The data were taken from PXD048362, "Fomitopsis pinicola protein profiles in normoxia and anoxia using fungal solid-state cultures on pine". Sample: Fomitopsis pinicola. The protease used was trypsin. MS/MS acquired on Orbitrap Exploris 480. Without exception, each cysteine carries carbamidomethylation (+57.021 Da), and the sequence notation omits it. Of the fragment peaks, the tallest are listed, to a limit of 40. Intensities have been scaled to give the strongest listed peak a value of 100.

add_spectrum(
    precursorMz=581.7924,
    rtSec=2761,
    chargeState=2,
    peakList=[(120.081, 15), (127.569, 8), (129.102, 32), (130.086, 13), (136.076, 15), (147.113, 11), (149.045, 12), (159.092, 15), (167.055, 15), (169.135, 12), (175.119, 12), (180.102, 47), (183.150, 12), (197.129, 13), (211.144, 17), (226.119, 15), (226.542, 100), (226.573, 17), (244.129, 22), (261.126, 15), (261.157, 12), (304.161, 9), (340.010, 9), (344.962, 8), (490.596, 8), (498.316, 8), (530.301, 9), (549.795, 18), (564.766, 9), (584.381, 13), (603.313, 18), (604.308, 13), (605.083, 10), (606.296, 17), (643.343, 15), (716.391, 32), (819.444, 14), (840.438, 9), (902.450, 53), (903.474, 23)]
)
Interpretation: LM[Oxidation]ADLGIEER
Probability correct: 99%
Modified residues: oxidation on M2
Formula: C48H83N13O18S
Monoisotopic mass: 1161.5700 Da
Measured neutral mass: 1161.570 Da
Residues whose order the peaks leave open: L1-M2, A3-D4, G6-E8
Assignments: 175.119 -> y1 +R, 304.161 -> y2 +E, 603.313 -> y5 +GIE, 716.391 -> y6 +L, 902.450 -> y8 +AD, 261.126 -> b2 +LM[Oxidation], 197.129 -> b2-CH4SO, 549.795 -> prec-CH4SO^2